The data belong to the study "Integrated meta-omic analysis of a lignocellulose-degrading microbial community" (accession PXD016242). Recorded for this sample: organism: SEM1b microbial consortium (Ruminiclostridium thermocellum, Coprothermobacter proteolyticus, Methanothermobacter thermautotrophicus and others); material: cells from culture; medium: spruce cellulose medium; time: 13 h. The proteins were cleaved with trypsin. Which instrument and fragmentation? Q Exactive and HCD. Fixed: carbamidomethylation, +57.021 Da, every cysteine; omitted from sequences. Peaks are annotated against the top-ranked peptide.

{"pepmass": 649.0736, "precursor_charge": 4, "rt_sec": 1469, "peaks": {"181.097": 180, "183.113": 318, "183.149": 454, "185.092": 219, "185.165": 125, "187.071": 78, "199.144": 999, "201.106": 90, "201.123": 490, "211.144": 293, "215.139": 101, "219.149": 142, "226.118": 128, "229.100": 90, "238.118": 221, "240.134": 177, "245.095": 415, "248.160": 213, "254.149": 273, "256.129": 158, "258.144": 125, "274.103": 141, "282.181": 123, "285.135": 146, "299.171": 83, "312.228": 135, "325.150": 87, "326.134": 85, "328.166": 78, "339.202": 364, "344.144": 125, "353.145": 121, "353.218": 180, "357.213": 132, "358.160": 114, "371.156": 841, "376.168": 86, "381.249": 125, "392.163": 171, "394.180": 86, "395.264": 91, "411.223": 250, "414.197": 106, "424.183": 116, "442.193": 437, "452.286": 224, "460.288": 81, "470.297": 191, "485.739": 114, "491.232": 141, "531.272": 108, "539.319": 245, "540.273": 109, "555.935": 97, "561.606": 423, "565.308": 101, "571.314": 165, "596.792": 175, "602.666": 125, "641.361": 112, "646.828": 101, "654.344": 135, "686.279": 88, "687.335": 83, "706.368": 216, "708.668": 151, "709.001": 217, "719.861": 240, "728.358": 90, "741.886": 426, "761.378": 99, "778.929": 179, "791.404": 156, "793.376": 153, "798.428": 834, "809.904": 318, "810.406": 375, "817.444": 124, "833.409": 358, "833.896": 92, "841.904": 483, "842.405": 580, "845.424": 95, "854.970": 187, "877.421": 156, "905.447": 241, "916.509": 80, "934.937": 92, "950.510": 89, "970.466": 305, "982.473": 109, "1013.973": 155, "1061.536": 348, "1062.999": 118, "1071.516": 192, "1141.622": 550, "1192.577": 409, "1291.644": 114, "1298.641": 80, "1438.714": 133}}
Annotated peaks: b2 at 199.144, internal SAP-H2O at 238.118, y2 at 248.160, internal SAP at 256.129, internal SAD at 274.103, b3 at 312.228, internal PSAD at 371.156, b4-H2O at 381.249, internal PM[Oxidation]F at 392.163, internal M[Oxidation]FV at 394.180, y3 at 411.223, internal PSADA at 442.193, b5-H2O at 452.286, b5 at 470.297, internal PM[Oxidation]FV at 491.232, y9²⁺ at 531.272, y4 at 539.319, y14³⁺ at 561.606, y10²⁺ at 596.792, y5 at 654.344, y19³⁺ at 708.668, y19³⁺ 13C at 709.001, y12²⁺ at 719.861, b21³⁺ at 728.358, y13-CH4SO²⁺ at 761.378, y6 at 791.404, y13²⁺ at 793.376, y14-CH4SO²⁺ at 809.904, y14-CH4SO²⁺ 13C at 810.406, y14²⁺ at 841.904, y14²⁺ 13C at 842.405, y15-CH4SO²⁺ at 845.424, y15²⁺ at 877.421, y7 at 905.447, y16²⁺ at 934.937, b19²⁺ at 970.466, y18²⁺ at 1013.973, y9 at 1061.536, y10 at 1192.577, y11 at 1291.644, y12 at 1438.714
Sequences that fit:
- VVISAPSADAPM[Oxidation]FVMGVNHDKYTK [0.99]
Formula: C115H181N29O35S2
Monoisotopic mass: 2592.2716 Da
Intensity explained: 49%
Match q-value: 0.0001
Source protein: Glyceraldehyde-3-phosphate dehydrogenase (Cthe_0137, A3DBP9)
Location: 118-141
Neutral mass: 2592.265 Da